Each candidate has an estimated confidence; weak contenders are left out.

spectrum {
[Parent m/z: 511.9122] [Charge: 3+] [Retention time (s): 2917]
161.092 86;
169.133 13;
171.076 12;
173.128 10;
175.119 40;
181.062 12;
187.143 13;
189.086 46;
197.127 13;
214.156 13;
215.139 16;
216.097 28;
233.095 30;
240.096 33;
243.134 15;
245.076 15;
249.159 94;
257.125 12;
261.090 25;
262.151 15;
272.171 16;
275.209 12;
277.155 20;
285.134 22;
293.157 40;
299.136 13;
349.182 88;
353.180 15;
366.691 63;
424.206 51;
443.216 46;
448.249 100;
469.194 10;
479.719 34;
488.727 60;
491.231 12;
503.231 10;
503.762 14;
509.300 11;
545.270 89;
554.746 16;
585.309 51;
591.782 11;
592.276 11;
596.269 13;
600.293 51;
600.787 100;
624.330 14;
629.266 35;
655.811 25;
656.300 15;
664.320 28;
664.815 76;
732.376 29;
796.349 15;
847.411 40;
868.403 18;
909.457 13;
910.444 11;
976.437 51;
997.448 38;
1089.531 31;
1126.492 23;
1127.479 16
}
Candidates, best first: {"TSQQLEDFHVSSR": 0.99}
Formula: C64H100N20O24
Bonds covered: 10 of 12
Neutral mass: 1532.715 Da
Order not fixed by the main ion series: T1-S2
What each peak is:
y_1: 175.119
y_2: 262.151
y_3: 349.182
y_4: 448.249
y_5: 585.309
y_5^2+: 293.157
y_6: 732.376
y_6^2+: 366.691
y_7: 847.411
y_7^2+: 424.206
y_8: 976.437
y_8^2+: 488.727
y_9: 1089.531
y_9^2+: 545.270
b_2: 189.086
y_8-H2O^2+: 479.719
y_10-H2O^2+: 600.293
y_10-NH3^2+: 600.787
y_11-H2O^2+: 664.320
y_11-NH3^2+: 664.815
b_2-H2O: 171.076
b_3-H2O: 299.136
a_2: 161.092
internal LE-CO: 215.139
internal SQ: 216.097
internal LE: 243.134
internal ED: 245.076
internal QQ: 257.125
internal FH: 285.134
Probable co-eluting peptide: YLMEEDEDAYKK, 3+, precursor 511.90. Ions: y_2 275.209, b_2 277.155, y_5 624.330, y_7 868.403, y_8 997.448, y_9 1126.492

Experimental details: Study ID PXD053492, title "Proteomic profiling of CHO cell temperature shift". The sample was obtained from Cricetulus griseus. Sample details: strain: CHO-K1 (monoclonal antibody producing); material: cells; medium: SFM-II; treatment: temperature shift to 31 °C. Digestion was done with trypsin. Instrument = Orbitrap Eclipse; fragmentation = HCD.